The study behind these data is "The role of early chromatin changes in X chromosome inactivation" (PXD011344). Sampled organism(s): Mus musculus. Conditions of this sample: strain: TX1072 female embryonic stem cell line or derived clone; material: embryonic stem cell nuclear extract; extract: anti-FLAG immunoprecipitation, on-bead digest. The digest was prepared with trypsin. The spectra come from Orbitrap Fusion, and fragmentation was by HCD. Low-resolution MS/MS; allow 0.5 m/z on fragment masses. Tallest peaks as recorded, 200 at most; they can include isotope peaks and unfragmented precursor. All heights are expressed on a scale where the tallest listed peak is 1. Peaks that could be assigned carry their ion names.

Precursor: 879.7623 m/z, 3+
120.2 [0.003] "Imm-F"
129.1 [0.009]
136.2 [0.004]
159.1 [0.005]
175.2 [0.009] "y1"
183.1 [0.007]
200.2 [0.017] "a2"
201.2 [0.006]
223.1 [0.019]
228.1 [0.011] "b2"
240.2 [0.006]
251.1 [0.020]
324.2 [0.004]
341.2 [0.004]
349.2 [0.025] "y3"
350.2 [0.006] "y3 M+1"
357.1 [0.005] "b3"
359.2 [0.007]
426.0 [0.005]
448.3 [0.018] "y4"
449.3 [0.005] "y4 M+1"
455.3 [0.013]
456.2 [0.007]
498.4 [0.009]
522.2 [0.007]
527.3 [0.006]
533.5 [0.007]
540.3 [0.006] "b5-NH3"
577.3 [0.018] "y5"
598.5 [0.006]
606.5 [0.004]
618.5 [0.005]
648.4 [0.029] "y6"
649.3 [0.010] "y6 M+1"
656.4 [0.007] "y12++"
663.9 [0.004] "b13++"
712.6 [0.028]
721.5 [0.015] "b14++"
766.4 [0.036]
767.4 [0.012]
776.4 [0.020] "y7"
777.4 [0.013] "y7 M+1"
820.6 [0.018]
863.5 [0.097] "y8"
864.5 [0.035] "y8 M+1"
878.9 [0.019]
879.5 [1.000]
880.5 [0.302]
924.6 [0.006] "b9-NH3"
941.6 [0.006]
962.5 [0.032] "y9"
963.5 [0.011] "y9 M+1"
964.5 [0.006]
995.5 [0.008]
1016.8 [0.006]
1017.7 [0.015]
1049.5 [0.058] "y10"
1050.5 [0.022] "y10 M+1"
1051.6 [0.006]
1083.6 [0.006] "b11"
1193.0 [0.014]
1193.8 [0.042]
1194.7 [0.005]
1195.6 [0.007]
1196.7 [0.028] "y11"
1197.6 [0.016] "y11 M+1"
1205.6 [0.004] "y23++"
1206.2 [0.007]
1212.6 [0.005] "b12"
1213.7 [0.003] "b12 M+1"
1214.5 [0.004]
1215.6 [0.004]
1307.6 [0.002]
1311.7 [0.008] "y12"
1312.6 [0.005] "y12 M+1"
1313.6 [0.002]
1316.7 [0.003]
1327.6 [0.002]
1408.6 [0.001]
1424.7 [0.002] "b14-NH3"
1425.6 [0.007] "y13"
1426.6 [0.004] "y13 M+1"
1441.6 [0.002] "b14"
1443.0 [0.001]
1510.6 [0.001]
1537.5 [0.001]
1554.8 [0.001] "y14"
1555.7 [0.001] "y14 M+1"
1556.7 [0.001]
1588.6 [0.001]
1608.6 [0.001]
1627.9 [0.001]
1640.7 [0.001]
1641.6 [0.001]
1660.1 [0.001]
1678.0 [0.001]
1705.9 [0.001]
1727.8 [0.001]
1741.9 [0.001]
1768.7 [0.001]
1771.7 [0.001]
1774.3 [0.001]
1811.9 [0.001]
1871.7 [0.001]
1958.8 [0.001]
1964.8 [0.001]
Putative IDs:
#1 QVESLKAANAAENDFSVSQAEVSSR: 99%
Modified residues: none
Elemental formula: C109H177N33O43
Explained intensity: 25%
Backbone bonds with an ion: 15 of 24
Residues the ladder does not order: Q1-V2, S4-A11